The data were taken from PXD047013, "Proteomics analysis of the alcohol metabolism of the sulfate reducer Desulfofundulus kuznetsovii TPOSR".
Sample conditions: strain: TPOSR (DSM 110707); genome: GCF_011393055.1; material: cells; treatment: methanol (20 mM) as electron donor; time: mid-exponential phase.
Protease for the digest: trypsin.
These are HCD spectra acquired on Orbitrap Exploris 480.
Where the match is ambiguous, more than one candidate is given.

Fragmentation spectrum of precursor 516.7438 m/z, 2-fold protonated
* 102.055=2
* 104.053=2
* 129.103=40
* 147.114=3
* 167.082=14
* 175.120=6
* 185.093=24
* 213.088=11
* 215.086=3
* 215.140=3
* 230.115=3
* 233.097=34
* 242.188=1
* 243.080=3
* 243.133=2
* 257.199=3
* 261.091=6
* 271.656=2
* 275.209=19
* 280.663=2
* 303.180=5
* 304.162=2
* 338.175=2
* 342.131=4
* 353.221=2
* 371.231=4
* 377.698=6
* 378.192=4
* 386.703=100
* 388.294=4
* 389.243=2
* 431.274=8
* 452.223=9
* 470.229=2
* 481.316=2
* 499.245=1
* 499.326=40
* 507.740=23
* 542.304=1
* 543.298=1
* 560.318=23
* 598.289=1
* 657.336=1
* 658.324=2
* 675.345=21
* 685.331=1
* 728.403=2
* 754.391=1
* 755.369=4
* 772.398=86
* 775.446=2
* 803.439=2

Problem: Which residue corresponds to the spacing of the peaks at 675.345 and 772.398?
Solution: The interval measures 97.053 and matches proline (P), residue mass 97.053.

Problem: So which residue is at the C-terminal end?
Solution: R (arginine).

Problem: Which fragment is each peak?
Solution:
mz,ion
175.120,y1 +R
303.180,y2 +Q
431.274,y3 +K
560.318,y4 +E
280.663,y4(2+)
675.345,y5 +D
338.175,y5(2+)
772.398,y6 +P
386.703,y6(2+)
452.223,y7(2+) +M
261.091,b2 +EM
542.304,y4-H2O
271.656,y4-H2O(2+)
657.336,y5-H2O
658.324,y5-NH3
754.391,y6-H2O
755.369,y6-NH3
377.698,y6-H2O(2+)
378.192,y6-NH3(2+)
243.080,b2-H2O
102.055,a1
233.097,a2
507.740,precursor-H2O(2+)
185.093,internal PD-CO
213.088,internal PD
342.131,internal PDE
470.229,internal PDEK
598.289,internal PDEKQ
104.053,M immonium

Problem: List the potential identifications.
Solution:
* EMPDEKQR: 0.99

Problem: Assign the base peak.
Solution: The peak at m/z 386.703 is the ion y6(2+), which here means the last 6 residues (PDEKQR), charge 2+.

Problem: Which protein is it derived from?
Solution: Adenylyl-sulfate reductase subunit alpha (aprA, A0A6N7ITY8, Desulfofundulus thermobenzoicus), residues 332 to 339 (shared; other genes: 1).

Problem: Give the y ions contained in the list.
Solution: y1, y2, y3, y4, y5, y6 and y7.